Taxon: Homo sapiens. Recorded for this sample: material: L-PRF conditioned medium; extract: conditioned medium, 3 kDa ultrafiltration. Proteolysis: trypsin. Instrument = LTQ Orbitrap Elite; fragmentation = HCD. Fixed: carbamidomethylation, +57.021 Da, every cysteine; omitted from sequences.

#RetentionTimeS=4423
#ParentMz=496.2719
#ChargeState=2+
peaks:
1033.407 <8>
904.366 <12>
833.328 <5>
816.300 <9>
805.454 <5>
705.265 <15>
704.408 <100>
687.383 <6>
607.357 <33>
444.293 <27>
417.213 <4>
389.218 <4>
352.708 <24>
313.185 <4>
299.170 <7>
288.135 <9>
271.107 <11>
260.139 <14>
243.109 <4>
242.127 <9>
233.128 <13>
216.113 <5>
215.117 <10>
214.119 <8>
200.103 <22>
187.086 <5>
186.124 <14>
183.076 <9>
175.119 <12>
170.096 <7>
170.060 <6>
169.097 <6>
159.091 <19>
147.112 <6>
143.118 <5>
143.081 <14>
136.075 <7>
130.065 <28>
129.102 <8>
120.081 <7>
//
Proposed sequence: WTPYGVLR
Confidence: 99%
Alternatives: none
Modifications: none | Calculated monoisotopic mass: 990.5287 Da | Bonds covered: 5 of 7 | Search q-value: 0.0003 | Protein's organism: Homo sapiens | Measured neutral mass: 990.529 Da | Specificity: one end was not made by the enzyme | Residues the ladder does not order: G5-L7
Marked peaks: 175.119 y1, 444.293 y4, 607.357 y5, 704.408 y6, 352.708 y6^2+, 805.454 y7, 288.135 b2, 687.383 y6-NH3, 260.139 a2, 417.213 int PYGV, 136.075 Imm-Y, 159.091 Imm-W